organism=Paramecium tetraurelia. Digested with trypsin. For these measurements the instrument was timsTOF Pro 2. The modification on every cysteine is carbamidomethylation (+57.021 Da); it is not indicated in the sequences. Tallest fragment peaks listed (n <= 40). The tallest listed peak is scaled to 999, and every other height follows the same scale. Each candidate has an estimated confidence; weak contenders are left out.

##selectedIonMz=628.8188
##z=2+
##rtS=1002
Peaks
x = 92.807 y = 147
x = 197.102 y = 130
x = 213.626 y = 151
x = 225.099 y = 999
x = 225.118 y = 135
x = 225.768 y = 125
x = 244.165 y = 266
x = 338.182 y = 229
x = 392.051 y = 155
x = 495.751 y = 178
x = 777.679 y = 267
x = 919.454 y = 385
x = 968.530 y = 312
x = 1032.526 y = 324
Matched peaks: 225.099 (b2+) | 919.454 (y8+) | 244.165 (y2+) | 338.182 (b3+) | 197.102 (a2+)
Interpretation: SHIEM[Oxidation]LASQPK [very likely, 90%]
PTMs: oxidation on M5
Calculated monoisotopic mass: 1255.6231 Da
Precursor mass error: -0.0 ppm
Matched intensity: 53%
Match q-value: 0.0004
Source protein: PiggyBac transposable element-derived protein domain-containing protein (GSPATT00012475001, A0D1N4)
Protein's organism: Paramecium tetraurelia
Observed mass: 1255.623 Da
Residues whose order the peaks leave open: S1-H2, E4-Q9, P10-K11